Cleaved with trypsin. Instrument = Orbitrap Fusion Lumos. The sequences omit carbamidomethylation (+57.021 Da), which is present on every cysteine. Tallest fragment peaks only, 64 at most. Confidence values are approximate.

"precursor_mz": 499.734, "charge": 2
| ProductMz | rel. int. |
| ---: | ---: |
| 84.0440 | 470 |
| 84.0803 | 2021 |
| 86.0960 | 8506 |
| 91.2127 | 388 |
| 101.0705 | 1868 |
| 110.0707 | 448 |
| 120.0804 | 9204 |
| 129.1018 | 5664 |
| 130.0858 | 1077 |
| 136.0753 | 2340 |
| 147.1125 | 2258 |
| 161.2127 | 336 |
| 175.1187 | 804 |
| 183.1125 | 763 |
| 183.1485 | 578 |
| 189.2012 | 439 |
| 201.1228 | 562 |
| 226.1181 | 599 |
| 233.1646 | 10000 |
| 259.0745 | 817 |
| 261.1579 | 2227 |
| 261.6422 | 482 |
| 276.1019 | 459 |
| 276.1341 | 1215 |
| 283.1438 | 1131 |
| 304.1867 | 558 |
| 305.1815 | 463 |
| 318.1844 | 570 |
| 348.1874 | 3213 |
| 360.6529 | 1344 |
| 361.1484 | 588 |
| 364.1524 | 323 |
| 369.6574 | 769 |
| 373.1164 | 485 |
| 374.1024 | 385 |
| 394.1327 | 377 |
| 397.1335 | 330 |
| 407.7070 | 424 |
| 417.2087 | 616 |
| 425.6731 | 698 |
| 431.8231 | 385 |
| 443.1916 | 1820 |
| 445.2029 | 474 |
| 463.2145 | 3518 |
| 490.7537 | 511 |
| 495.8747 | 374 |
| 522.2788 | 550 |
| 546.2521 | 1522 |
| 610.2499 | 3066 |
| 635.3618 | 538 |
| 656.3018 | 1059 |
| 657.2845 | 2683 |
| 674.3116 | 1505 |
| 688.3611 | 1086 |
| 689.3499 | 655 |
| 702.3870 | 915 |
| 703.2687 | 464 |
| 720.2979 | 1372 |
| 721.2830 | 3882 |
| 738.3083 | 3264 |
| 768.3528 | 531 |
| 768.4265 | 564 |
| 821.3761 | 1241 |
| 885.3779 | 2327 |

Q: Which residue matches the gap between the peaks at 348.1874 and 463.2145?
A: The difference is 115.0271, which corresponds to asparagine (N) with deamidation, residue mass 115.0269.

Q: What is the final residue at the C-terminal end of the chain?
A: K = lysine.

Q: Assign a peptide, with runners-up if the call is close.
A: LFQM[Oxidation]N[Deamidated]SNK (85%); LFQM[Oxidation]NSN[Deamidated]K (15%)

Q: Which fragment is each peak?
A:
- Imm-Q-NH3, 84.04
- Imm-K-NH3, 84.08
- Imm-L/I, 86.10
- Imm-Q, 101.07
- Imm-F, 120.08
- y1-H2O, 129.10
- y1-NH3, 130.09
- y1, 147.11
- a2, 233.16
- b2, 261.16
- int. QM[Oxidation], 276.10
- int. FQ, 276.13
- y3, 348.19
- y6-H2O++, 360.65
- y6-NH3++, 361.15
- y6++, 369.66
- y7++, 443.19
- y4-H2O, 445.20
- y4, 463.21
- y5-CH4SO, 546.25
- y5, 610.25
- y6-CH4SO, 674.31
- b6-H2O, 720.30
- b6-NH3, 721.28
- b6, 738.31
- y7-CH4SO, 821.38
- y7, 885.38

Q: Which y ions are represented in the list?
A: y1, y3, y4, y5, y6 and y7.

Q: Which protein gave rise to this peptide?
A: Elongation factor G (fusA, A0A0S3UJJ2), residues 358 to 365.